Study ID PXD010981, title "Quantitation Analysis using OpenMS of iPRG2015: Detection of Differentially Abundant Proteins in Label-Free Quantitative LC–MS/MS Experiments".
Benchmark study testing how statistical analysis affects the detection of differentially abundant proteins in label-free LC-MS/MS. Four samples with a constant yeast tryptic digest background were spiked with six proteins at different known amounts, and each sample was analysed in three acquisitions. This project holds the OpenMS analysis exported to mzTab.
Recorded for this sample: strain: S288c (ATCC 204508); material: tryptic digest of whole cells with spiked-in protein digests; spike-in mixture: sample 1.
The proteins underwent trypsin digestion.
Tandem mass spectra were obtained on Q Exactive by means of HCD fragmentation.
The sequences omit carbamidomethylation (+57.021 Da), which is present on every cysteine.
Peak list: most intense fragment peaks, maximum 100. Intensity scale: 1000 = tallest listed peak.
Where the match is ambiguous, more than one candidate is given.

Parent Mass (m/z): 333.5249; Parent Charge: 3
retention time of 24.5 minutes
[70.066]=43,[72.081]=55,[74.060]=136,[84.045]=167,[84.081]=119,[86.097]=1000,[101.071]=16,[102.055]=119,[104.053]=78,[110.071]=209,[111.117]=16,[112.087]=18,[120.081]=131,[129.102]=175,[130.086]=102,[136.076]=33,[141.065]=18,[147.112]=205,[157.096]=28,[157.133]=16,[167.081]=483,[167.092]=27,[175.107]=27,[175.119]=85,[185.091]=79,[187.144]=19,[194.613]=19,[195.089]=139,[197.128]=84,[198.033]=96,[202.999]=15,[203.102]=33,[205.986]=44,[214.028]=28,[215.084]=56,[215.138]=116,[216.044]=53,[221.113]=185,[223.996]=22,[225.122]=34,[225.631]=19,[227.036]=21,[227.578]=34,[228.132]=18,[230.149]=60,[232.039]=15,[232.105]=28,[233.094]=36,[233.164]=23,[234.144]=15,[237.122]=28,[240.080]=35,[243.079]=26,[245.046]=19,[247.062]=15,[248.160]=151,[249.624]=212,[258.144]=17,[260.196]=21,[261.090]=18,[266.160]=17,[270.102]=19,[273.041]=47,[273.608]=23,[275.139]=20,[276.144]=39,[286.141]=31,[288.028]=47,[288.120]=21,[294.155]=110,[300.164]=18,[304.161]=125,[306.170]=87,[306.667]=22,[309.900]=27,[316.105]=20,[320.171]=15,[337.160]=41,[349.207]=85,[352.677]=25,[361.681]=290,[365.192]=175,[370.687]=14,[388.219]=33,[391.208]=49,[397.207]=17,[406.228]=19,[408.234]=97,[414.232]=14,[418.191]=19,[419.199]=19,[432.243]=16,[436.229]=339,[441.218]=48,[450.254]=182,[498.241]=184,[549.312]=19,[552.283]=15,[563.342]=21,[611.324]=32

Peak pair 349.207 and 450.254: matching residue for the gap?
The peaks are 101.047 apart, matching threonine (T) with residue mass 101.048.

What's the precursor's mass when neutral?
The neutral mass is 997.553 Da, from (m/z − 1.00728) × 3.

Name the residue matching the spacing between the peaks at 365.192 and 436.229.
A gap of 71.037 fits alanine (A), residue mass 71.037.

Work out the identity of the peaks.
* 72.08 = imm(V)
* 74.06 = y1^2
* 84.08 = imm(K-NH3)
* 86.10 = imm(L/I)
* 110.07 = imm(H)
* 129.10 = y1-H2O
* 130.09 = y1-NH3
* 147.11 = y1
* 157.10 = int(GV)
* 167.09 = a2
* 175.11 = y3^2
* 185.09 = int(TT-H2O)
* 187.14 = int(IT-CO)
* 195.09 = b2
* 197.13 = int(IT-H2O)
* 203.10 = int(TT)
* 215.14 = int(IT)
* 225.63 = y4^2
* 228.13 = int(GVA)
* 230.15 = y2-H2O
* 248.16 = y2
* 266.16 = a3
* 276.14 = b3-H2O
* 294.16 = b3
* 349.21 = y3
* 365.19 = b4
* 408.23 = a5
* 432.24 = y4-H2O
* 436.23 = b5
* 450.25 = y4
* 549.31 = b6
* 563.34 = y5

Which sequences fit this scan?
HGVAAITTTK
Match probability: 99%

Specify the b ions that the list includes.
b2, b3, b4, b5 and b6.

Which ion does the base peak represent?
The peak at m/z 86.097 is assigned to imm(L/I), which represents the immonium ion of leucine or isoleucine.